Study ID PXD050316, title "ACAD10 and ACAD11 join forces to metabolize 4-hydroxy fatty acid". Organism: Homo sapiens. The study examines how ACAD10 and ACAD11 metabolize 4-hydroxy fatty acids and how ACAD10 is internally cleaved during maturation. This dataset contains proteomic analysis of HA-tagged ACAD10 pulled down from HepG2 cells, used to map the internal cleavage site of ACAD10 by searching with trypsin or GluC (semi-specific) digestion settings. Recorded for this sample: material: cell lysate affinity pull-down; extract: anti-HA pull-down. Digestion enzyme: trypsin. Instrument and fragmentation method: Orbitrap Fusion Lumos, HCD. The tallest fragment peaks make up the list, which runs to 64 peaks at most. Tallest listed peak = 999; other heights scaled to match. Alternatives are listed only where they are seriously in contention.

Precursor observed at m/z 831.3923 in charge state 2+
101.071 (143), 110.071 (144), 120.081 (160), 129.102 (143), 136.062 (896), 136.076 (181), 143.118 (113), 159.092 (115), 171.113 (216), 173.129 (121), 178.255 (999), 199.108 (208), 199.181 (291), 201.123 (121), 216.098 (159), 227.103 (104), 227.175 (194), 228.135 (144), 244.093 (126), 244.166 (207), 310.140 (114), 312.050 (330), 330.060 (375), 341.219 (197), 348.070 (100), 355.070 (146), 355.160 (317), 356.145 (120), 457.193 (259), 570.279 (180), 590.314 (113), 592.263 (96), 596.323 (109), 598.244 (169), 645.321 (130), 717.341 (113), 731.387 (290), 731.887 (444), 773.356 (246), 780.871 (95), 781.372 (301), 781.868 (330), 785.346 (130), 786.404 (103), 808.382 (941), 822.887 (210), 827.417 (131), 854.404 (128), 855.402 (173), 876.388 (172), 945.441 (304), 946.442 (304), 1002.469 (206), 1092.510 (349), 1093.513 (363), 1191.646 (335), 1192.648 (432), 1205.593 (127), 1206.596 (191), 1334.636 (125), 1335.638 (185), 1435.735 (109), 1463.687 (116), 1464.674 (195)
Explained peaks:
808.382,y8
1093.513,y10 isotope
1092.510,y10
945.441,y9
946.442,y9 isotope
457.193,b4
171.113,a2
822.887,precursor-NH3++
199.108,b2
1335.638,y12 isotope
570.279,b5
598.244,y6
120.081,imm. F
110.071,imm. H
228.135,y2-H2O
101.071,imm. Q
854.404,b7
1205.593,y11
1334.636,y12
356.145,internal PEE
1463.687,y13
310.140,b3-H2O
717.341,b6
780.871,y14++
Candidate: TPEELFHPLGADSQV with a sodium ion in place of a proton (+21.982 Da) (unlocalised)
How sure: 0.90
Alternatives: none close
Species: Homo sapiens